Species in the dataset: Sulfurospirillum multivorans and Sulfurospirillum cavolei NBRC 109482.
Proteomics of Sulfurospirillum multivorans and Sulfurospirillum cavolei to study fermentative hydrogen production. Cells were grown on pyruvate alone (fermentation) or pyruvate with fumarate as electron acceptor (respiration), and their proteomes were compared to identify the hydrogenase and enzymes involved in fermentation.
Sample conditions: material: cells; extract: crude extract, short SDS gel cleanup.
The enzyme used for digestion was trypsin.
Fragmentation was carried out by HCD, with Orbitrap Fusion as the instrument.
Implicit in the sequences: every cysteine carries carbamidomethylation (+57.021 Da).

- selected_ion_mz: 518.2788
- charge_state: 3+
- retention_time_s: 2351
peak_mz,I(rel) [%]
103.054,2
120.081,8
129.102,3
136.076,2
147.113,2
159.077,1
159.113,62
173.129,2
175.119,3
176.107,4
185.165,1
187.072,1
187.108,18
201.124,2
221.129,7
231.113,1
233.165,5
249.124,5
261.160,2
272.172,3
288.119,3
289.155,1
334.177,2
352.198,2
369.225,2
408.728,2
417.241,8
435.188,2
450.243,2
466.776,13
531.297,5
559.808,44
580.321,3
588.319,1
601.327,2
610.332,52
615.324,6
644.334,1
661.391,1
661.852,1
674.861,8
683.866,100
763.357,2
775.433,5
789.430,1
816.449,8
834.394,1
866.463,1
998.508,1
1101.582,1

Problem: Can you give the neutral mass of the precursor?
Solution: 1551.815 Da, i.e. (m/z − 1.00728) × 3.

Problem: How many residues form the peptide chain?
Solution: The peptide has 14 residues.

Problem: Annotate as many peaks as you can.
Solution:
| m/z | ion |
|---|---|
| 120.081 | F immonium |
| 159.077 | int TG |
| 159.113 | a2 |
| 175.119 | y1 |
| 187.072 | int GE |
| 187.108 | b2 |
| 221.129 | int FT-CO |
| 231.113 | int FT-H2O |
| 249.124 | int FT |
| 272.172 | y2 |
| 288.119 | int TGE |
| 334.177 | b3 |
| 352.198 | y3-NH3 |
| 369.225 | y3 |
| 408.728 | y7-NH3^2 |
| 417.241 | y7^2 |
| 435.188 | int FTGE |
| 466.776 | y8^2 |
| 531.297 | y9^2 |
| 559.808 | y10^2 |
| 580.321 | y5 |
| 601.327 | y11-H2O^2 |
| 610.332 | y11^2 |
| 674.861 | y12-H2O^2 |
| 683.866 | y12^2 |
| 816.449 | y7-NH3 |
| 1101.582 | y10-NH3 |

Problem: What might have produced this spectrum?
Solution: SVFTGEVPRPNPPR (confidence 99%)

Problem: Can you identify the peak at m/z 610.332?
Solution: The peak at m/z 610.332 comes from y11^2, that is, the last 11 residues (TGEVPRPNPPR), charge 2+.

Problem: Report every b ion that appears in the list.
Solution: b2 and b3.